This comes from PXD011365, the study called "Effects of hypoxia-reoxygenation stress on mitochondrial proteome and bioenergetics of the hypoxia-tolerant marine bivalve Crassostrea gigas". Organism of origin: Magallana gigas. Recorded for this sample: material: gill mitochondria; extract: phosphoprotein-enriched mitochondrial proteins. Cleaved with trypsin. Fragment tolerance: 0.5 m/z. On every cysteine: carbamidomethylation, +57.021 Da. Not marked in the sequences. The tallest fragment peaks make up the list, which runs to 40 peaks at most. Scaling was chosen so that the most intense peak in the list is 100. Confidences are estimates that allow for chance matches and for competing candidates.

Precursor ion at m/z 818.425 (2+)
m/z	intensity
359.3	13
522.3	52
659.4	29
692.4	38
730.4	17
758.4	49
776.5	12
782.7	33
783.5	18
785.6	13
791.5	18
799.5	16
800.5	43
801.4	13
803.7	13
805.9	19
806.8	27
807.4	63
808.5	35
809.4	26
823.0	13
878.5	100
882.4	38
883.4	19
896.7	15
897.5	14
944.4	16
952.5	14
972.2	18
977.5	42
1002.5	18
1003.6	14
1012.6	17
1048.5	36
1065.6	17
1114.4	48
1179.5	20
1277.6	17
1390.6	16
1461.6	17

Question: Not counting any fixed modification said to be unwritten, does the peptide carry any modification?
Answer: Nope.

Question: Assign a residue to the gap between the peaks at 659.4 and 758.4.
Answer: A residue mass of 99.1, that of valine (V), matches the observed gap of 99.0.

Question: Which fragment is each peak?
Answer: 359.3 is y3 | 522.3 is y4 | 692.4 is y6 | 807.4 is y7 | 878.5 is y8 | 977.5 is y9 | 1048.5 is y10 | 1179.5 is y11 | 659.4 is b6 | 758.4 is b7 | 944.4 is b9 | 1114.4 is b11 | 1277.6 is b12 | 1390.6 is b13 | 1461.6 is b14 | 730.4 is a7 | 808.5 is y7 13C

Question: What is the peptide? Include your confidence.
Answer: VDEIMAVADGLYLAR - 99%

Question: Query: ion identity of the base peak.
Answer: The signal at m/z 878.5 is annotated y8: the last 8 residues (ADGLYLAR), charge 1+.